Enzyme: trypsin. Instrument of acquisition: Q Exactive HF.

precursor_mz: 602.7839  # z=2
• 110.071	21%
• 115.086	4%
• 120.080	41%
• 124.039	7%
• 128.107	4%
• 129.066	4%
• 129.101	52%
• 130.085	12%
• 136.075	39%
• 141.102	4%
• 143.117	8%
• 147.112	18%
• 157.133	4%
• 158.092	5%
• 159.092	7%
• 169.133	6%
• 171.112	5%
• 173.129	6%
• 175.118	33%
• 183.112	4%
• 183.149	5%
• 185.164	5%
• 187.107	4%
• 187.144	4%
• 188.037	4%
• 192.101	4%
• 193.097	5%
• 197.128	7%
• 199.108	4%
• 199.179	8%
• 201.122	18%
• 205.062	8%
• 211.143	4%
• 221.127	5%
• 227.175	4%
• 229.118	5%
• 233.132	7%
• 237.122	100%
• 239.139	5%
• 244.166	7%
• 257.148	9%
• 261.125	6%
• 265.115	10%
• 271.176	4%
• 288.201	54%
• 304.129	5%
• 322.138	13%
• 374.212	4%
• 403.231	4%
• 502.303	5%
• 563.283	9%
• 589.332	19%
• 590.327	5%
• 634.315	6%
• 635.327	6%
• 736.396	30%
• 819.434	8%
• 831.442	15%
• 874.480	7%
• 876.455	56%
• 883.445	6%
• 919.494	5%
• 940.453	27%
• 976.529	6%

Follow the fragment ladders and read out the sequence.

Precursor: m/z 602.7839; charge: 2+; neutral mass: 1203.553 Da.

Beginning at water plus a proton (19.018), read the y ions from the C-terminus:
y1 175.118: +156.100 = R
y2 288.201: +113.083 = L/I
y3 403.231: +115.030 = D
y4 502.303: +99.072 = V
y5 589.332: +87.029 = S
y6 736.396: +147.064 = F
y7 883.445: +147.049 = M(+15.99)
y8 940.453: +57.008 = G
The gap from the last y ion to the whole peptide (MH+) is 264.11, which corresponds to a gap that could be T + Y

The b ions, taken from the N-terminus, build up from a proton (1.007):
b2 265.115: +264.108 = a gap that could be T + Y
b3 322.138: +57.023 = G

From these steps alone: {264.108}GM[Oxidation]FSVDLR. Mass does not tell L from I, so L stands for either.

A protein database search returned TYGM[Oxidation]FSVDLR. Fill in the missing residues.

The gap of 264.108 is TY, calculated 264.111.
Peptide mass: 1203.559 Da (calculated).

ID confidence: confident
Marked peaks: 120.08 = Imm-F | 136.08 = Imm-Y | 158.09 = y1-NH3 | 175.12 = y1 | 187.11 = int. SV | 201.12 = int. DL-CO | 205.06 = int. GM[Oxidation] | 229.12 = int. DL | 237.12 = a2 | 265.12 = b2 | 271.18 = y2-NH3 | 288.20 = y2 | 304.13 = b3-H2O | 322.14 = b3 | 403.23 = y3 | 502.30 = y4 | 589.33 = y5 | 736.40 = y6 | 819.43 = y7-CH4SO | 876.46 = y8-CH4SO | 883.45 = y7 | 940.45 = y8